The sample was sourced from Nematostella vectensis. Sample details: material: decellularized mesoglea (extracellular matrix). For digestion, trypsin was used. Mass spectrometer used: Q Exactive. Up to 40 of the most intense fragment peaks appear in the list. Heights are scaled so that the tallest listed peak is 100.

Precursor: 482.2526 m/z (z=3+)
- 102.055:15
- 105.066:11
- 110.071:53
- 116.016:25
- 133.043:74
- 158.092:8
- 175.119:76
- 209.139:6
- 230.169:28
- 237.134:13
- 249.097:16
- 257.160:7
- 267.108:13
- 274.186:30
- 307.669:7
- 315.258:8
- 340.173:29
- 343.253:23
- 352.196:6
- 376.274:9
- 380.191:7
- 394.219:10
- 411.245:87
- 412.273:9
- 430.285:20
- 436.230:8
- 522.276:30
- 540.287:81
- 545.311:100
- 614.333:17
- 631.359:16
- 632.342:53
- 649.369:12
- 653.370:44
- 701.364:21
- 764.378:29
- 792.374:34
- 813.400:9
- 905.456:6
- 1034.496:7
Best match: [TMT6plex]-ISDSC[Carbamidomethyl]LEHVR [0.99]
PTMs: a TMT 6/10/11-plex tag on the N-terminus and carbamidomethylation on C5
Share of listed intensity explained: 86%
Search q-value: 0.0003
Protein match: HEPN domain-containing protein (NEMVEDRAFT_v1g199235, A7RMC3)
Location: 146-155
Organism: Nematostella vectensis
Fragment matches: immonium E (102.055), immonium H (110.071), immonium C(cam) (133.043), y1-NH3 (158.092), y1 (175.119), internal HV-CO (209.139), cleaved tag (230.169), internal HV (237.134), internal EH-H2O (249.097), y2-NH3 (257.160), internal EH (267.108), y2 (274.186), a1 (315.258), b1 (343.253), internal LEH (380.191), y3-NH3 (394.219), y3 (411.245), b2-H2O (412.273), b2 (430.285), y4-H2O (522.276), y4 (540.287), b3 (545.311), b4-H2O (614.333), b4 (632.342), y5 (653.370), a5 (764.378), b5 (792.374), y6 (813.400), b6 (905.456), b7 (1034.496)